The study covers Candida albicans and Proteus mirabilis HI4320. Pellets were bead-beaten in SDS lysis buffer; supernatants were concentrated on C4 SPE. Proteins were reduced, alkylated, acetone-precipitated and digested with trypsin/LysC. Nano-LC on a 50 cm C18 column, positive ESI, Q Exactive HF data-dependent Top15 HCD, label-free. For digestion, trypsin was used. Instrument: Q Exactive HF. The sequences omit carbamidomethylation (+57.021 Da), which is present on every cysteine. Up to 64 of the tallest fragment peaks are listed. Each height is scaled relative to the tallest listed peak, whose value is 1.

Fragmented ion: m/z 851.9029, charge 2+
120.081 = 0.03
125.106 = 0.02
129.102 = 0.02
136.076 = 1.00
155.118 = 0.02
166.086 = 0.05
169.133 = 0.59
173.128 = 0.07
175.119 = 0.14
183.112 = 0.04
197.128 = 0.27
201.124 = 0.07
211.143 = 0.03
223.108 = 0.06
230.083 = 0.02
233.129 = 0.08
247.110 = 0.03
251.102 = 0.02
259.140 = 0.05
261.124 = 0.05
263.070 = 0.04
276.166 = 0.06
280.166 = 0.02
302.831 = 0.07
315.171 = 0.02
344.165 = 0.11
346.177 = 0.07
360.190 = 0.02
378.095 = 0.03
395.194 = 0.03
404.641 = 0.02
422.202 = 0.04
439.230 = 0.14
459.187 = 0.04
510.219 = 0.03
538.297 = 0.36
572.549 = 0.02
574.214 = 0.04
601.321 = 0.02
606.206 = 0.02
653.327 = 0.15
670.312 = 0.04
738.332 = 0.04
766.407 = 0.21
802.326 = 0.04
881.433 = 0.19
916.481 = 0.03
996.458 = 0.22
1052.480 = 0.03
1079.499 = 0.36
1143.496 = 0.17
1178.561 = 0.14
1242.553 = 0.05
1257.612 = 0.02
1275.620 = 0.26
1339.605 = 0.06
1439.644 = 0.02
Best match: LSYPVM[Oxidation]DDLDVYTR
Probability: 0.99
Modifications: oxidation on M6
Molecular formula: C75H115N17O26S
Calculated mass: 1701.7920 Da
Share of listed intensity explained: 89%
Cleavages seen: 12 of 13
Observed mass: 1701.791 Da
Order not shown by the fragments: L1-S2
Peak assignments: 136.08 -> imm Y; 169.13 -> internal PV-CO; 1079.50 -> y9-CH4SO; 538.30 -> y4; 197.13 -> internal PV; 1275.62 -> y11-CH4SO; 996.46 -> y8; 766.41 -> y6; 881.43 -> y7; 1143.50 -> y9; 653.33 -> y5; 175.12 -> y1; 439.23 -> y3; 1178.56 -> y10-CH4SO; 344.17 -> internal PVM[Oxidation]; 233.13 -> internal YP-CO; 201.12 -> b2; 346.18 -> b3-H2O; 173.13 -> a2; 276.17 -> y2; 1339.61 -> y11; 223.11 -> internal SY-CO; 261.12 -> internal YP; 259.14 -> y2-NH3; 1242.55 -> y10; 183.11 -> b2-H2O; 422.20 -> y3-NH3; 574.21 -> internal PVM[Oxidation]DD; 670.31 -> y11^2+; 459.19 -> internal PVM[Oxidation]D; 263.07 -> internal M[Oxidation]D; 378.10 -> internal M[Oxidation]DD; 247.11 -> internal VM[Oxidation]; 360.19 -> internal YPV; 251.10 -> internal SY